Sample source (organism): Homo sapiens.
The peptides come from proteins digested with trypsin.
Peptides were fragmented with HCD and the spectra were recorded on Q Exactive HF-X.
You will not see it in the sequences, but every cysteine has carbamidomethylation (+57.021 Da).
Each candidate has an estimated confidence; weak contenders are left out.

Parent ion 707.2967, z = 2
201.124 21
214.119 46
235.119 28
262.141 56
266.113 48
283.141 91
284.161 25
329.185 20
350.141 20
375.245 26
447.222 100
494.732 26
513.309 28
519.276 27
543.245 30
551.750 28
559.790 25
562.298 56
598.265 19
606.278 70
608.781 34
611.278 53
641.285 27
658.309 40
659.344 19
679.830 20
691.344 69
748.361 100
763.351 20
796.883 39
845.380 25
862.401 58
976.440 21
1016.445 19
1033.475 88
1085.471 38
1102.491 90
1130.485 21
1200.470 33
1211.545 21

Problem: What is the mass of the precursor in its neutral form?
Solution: Applying (m/z − 1.00728) × 2 yields 1412.579 Da.

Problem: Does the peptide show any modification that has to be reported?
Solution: Yes, the peptide has phosphorylation on S3.

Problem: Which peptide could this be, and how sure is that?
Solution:
1. NVS[Phospho]GNNGPFGQDK | 0.99

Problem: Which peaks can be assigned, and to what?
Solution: b2 (214.119) | y2 (262.141) | b3-H3PO4 (283.141) | y4 (447.222) | y11-H3PO4²⁺ (551.750) | parent-H3PO4²⁺ (658.309) | y6 (691.344) | y7 (748.361) | y8-NH3 (845.380) | y8 (862.401) | y9 (976.440) | y10-NH3 (1016.445) | y10 (1033.475) | y11-H3PO4 (1102.491) | y11 (1200.470)